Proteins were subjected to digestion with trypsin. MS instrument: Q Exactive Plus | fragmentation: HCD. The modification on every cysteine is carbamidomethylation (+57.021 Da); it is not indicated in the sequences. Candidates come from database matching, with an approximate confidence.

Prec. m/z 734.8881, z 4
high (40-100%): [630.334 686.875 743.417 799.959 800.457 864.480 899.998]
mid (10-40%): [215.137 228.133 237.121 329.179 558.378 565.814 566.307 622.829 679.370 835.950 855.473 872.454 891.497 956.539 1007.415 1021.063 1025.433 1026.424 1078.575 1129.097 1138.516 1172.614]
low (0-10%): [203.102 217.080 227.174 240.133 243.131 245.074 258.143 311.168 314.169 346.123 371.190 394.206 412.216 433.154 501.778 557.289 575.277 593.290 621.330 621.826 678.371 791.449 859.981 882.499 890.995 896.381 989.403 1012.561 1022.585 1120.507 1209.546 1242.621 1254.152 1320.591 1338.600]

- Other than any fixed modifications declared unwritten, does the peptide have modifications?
  No, there is none to report.

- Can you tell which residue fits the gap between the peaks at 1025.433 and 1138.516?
  Observed 113.083, residue mass 113.084, matched to leucine or isoleucine (L/I).

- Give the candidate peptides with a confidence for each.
  AGVTTYSTDEIAELLIEQISEDVRRK
P(correct): 99%

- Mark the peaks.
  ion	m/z
internal TT	203.102
internal EI-CO	215.137
internal TD	217.080
internal LL	227.174
b3	228.133
internal GVT-H2O	240.133
internal EI	243.131
internal DE	245.074
internal GVT	258.143
b4-H2O	311.168
internal EIA	314.169
b4	329.179
internal TDE	346.123
internal IEQ	371.190
b5-H2O	412.216
internal STDE	433.154
y4	558.378
y9++	565.814
b6-H2O	575.277
b6	593.290
y10-H2O++	621.330
y10-NH3++	621.826
y10++	630.334
y11++	686.875
y12++	743.417
y13-NH3++	791.449
y13++	799.959
y13++ iso1	800.457
y14-H2O++	855.473
y14++	864.480
y7-NH3	872.454
y15-H2O++	890.995
y15-H2O++ iso1	891.497
y15++	899.998
y16++	956.539
b10-H2O	1007.415
y17++	1021.063
b10	1025.433
y18++	1078.575
b11-H2O	1120.507
y19++	1129.097
b11	1138.516
y20++	1172.614
b12	1209.546
y21++	1254.152
b13-H2O	1320.591
b13	1338.600

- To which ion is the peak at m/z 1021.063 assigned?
  m/z 1021.063 is assigned as y17++, that is, the last 17 residues (EIAELLIEQISEDVRRK), charge 2+.

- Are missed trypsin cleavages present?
  Count: 2. Location: after R24 and R25.

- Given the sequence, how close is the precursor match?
  m/z calculated: 734.8857. Resulting error: +3.2 ppm.

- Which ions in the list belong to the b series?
  b3, b4, b6, b10, b11, b12 and b13.